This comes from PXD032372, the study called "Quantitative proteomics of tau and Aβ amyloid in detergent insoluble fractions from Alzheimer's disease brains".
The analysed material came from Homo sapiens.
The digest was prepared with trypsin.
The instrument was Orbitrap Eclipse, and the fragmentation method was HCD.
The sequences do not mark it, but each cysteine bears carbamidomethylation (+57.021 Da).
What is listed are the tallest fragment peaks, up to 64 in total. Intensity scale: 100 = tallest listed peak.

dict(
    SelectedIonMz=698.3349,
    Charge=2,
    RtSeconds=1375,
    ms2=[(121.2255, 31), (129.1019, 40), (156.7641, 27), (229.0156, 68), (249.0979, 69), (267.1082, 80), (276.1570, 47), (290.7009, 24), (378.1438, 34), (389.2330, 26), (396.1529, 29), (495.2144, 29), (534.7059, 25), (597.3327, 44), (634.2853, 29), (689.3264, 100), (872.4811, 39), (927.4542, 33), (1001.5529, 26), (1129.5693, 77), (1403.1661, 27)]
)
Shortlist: {"EHEQFQHAIEK": "very high, 99%"}
Modifications: none
Molecular formula: C61H90N18O20
Theoretical neutral mass: 1394.6579 Da
Precursor error: -1.9 ppm
Matched intensity: 64%
Cleavages seen: 5 of 10
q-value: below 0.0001
From protein: Triple functional domain protein (TRIO, O75962)
Observed mass: 1394.655 Da
Stretches of unproven order: E1-H2, Q4-Q6, H7-A8, E10-K11
Explained peaks:
689.3264	p-H2O²⁺
267.1082	b2
1129.5693	y9
249.0979	b2-H2O
276.1570	y2
597.3327	y5
129.1019	y1-H2O
378.1438	b3-H2O
495.2144	b8-H2O²⁺
396.1529	b3
389.2330	y3